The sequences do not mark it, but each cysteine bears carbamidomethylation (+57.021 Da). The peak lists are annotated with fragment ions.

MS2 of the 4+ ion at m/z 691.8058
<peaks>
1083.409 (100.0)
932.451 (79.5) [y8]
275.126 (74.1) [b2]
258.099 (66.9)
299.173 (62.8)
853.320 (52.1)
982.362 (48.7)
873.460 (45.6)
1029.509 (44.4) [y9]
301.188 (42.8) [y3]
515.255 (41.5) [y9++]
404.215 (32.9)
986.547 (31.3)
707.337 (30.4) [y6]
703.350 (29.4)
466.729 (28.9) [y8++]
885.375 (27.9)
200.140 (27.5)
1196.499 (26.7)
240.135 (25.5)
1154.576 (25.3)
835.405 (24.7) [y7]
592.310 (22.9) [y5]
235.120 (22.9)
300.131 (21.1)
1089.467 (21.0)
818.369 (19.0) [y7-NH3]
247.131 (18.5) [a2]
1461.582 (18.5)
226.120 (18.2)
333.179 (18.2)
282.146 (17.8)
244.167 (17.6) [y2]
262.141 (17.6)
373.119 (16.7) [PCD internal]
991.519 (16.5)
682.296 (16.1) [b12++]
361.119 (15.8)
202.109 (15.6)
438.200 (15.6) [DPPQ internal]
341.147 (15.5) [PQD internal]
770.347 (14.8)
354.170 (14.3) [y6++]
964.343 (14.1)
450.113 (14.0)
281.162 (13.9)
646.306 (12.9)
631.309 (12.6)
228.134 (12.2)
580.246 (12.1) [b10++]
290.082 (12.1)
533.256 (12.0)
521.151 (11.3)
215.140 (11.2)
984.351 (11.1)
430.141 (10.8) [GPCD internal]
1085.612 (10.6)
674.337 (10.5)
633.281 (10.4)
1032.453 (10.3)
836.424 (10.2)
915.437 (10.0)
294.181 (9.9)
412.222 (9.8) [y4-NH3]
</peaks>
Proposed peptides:
1. HHPHGHGFHDFGPCDPPQDYQGPK [90%]
Mods: only the fixed ones; Chemical formula: C123H162N38O35S; Monoisotopic mass: 2763.1786 Da; Bond coverage: 10 of 23; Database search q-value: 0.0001; From protein: Histidine-rich glycoprotein (HRG, H0W2U2); Species: Cavia porcellus; Residues whose order the peaks leave open: P3-D10, F11-G12, P13-D15, Y20-Q21, P23-K24

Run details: Species in the dataset: Rattus norvegicus and Cavia porcellus. Conditions of this sample: run type: fraction series; material: cochlea (whole tissue); health: healthy; extract: SDS-PAGE in-gel trypsin digest; fraction: gel slice 4. Proteolysis: trypsin. Which instrument and fragmentation? Q Exactive and HCD.